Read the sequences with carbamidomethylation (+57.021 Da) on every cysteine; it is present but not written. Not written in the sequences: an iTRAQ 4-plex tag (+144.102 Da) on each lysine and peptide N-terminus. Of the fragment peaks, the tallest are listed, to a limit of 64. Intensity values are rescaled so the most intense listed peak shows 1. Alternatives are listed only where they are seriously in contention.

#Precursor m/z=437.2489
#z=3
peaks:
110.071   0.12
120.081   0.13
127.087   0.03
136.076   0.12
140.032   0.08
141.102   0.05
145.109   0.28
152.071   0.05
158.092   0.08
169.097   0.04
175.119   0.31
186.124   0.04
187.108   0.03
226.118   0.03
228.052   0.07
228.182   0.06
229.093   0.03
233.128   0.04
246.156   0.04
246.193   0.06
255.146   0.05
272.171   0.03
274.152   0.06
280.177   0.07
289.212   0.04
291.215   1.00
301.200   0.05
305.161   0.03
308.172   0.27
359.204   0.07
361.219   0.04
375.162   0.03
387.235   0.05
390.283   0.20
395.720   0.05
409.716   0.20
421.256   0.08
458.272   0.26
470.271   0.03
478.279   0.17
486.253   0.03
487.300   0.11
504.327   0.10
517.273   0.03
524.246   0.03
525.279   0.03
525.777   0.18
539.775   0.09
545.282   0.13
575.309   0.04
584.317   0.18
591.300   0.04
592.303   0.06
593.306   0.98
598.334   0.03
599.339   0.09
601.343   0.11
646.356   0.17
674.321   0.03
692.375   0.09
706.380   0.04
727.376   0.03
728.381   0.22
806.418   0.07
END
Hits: {"YLGDVNNVK": "near certain, 99%"}
Chemical formula: C53[13C]6H96N14[15N]2O17 | Precursor mass error: -2.5 ppm | Bond coverage: 8 of 8 | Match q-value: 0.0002
Annotated peaks:
y(1)	291.215
b(4)	593.306
whole tag	145.109
b(1)	308.172
y(2)	390.283
b(3)	478.279
imm Y	136.076
y(4)-NH3	601.343
y(3)-NH3	487.300
y(3)	504.327
b(5)	692.375
b(2)	421.256
b(6)	806.418
a(1)	280.177
NN internal	229.093

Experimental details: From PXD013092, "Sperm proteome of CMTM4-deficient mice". Biological source: Mus musculus. Recorded for this sample: material: sperm; itraq mix: Cmtm4 knockout and wild type. The protein sample was treated with trypsin for digestion. Mass spectrometer: Q Exactive.